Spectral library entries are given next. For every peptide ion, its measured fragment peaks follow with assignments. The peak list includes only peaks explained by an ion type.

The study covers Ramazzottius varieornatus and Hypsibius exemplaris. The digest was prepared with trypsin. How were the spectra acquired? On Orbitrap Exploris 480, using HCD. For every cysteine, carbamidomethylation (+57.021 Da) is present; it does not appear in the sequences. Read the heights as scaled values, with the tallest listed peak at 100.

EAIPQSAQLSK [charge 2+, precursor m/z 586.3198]
129.103=3 [y1-H2O],
130.087=2 [y1-NH3],
147.113=3 [y1],
173.092=15 [a2],
183.076=14 [b2-H2O],
198.124=4 [int(PQ-CO)],
201.087=55 [b2],
216.134=1 [y2-H2O],
226.119=11 [int(PQ)],
234.145=5 [y2],
287.135=2 [int(QSA)],
295.140=1 [int(PQS-H2O)],
296.162=2 [b3-H2O],
313.150=4 [int(PQS)],
314.171=5 [b3],
347.230=3 [y3],
372.205=1 [y7-H2O²⁺],
384.188=2 [int(PQSA)],
400.220=1 [int(SAQL)],
420.731=3 [y8-H2O²⁺],
421.225=9 [y8-NH3²⁺],
429.738=74 [y8²⁺],
458.261=1 [y4-NH3],
475.287=3 [y4],
486.280=3 [y9²⁺],
512.246=6 [int(PQSAQ)],
546.323=5 [y5],
625.332=7 [int(PQSAQL)],
633.357=22 [y6],
743.399=1 [y7-H2O],
744.389=4 [y7-NH3],
761.414=10 [y7],
840.459=3 [y8-H2O],
858.468=100 [y8],
971.548=3 [y9]
P(correct): 99%

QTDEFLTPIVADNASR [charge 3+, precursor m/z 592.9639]
171.113=6 [int(VA)],
175.119=7 [y1],
183.149=40 [int(PI-CO)],
211.144=25 [int(PI)],
213.087=5 [b2-NH3],
230.114=4 [b2],
245.078=10 [int(DE)],
286.138=4 [int(VAD)],
310.212=4 [int(PIV)],
312.194=3 [int(LTP)],
328.112=6 [b3-NH3],
346.124=4 [int(TDE)],
392.147=5 [int(DEF)],
430.207=5 [y4-NH3],
447.231=27 [y4],
456.173=6 [b4-H2O],
457.161=9 [b4-NH3],
471.753=20 [y9²⁺],
474.184=11 [b4],
493.190=6 [int(TDEF)],
562.259=28 [y5],
603.245=6 [b5-H2O],
604.229=7 [b5-NH3],
621.251=16 [b5],
633.294=69 [y6],
714.351=4 [y7-H2O],
716.326=10 [b6-H2O],
732.365=100 [y7],
734.343=7 [b6],
817.374=23 [b7-H2O],
835.387=7 [b7],
845.447=24 [y8],
942.501=49 [y9]
P(correct): 99%

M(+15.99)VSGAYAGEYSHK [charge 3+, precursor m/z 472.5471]
147.113=21 [y1],
207.114=62 [int(AY-CO)],
216.098=22 [int(SGA)],
219.116=86 [a2],
225.098=14 [int(SH)],
235.108=19 [int(AY)],
247.112=30 [b2],
266.161=23 [y2-H2O],
284.172=35 [y2],
360.670=25 [y6²⁺],
371.204=24 [y3],
396.189=18 [y7²⁺],
398.203=24 [b5-CH4SO],
462.203=31 [b5],
534.270=40 [y4],
561.268=48 [b6-CH4SO],
585.269=13 [y11²⁺],
625.268=16 [b6],
663.309=29 [y5],
720.326=100 [y6],
791.363=63 [y7],
954.431=23 [y8]
P(correct): 99%

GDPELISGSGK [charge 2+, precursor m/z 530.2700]
129.102=12 [y1-H2O],
130.086=6 [y1-NH3],
145.061=8 [a2],
147.113=8 [y1],
173.056=11 [b2],
199.108=27 [int(PE-CO)],
204.134=8 [y2],
227.103=48 [int(PE)],
270.109=4 [b3],
291.167=7 [y3],
340.187=19 [int(PEL)],
348.188=9 [y4],
371.156=4 [a4],
399.149=4 [b4],
435.221=42 [y5],
444.245=100 [y9²⁺],
512.240=7 [b5],
548.305=33 [y6],
661.388=66 [y7],
772.421=8 [y8-H2O],
790.433=35 [y8],
887.490=26 [y9]
P(correct): 99%

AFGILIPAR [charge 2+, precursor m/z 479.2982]
120.081=55 [imm. F],
175.119=17 [y1],
191.118=87 [a2],
219.113=31 [b2],
276.135=42 [b3],
284.197=6 [int(GIL)],
326.181=13 [y3-NH3],
343.207=30 [y3],
456.296=38 [y4],
569.378=100 [y5],
739.484=85 [y7]
P(correct): 99%

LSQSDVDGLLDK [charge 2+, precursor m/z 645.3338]
147.113=21 [y1],
171.114=5 [int(GL)],
173.128=45 [a2],
183.113=8 [b2-H2O],
188.102=5 [int(SQ-CO)],
198.088=5 [int(SQ-H2O)],
201.123=35 [b2],
216.098=24 [int(SQ)],
262.140=25 [y2],
286.140=8 [int(DGL)],
303.129=4 [int(SQS)],
311.172=15 [b3-H2O],
357.211=5 [y3-H2O],
375.225=21 [y3],
399.222=4 [int(DGLL)],
418.160=4 [int(SQSD)],
488.312=5 [y4],
536.271=35 [y10-H2O²⁺],
545.333=38 [y5],
579.787=4 [y11-H2O²⁺],
580.288=6 [y11-H2O²⁺ isotope],
660.359=40 [y6],
759.423=24 [y7],
874.453=31 [y8],
943.472=5 [y9-H2O],
961.484=100 [y9],
1072.517=28 [y10-NH3],
1158.561=9 [y11-H2O],
1176.561=59 [y11]
P(correct): 99%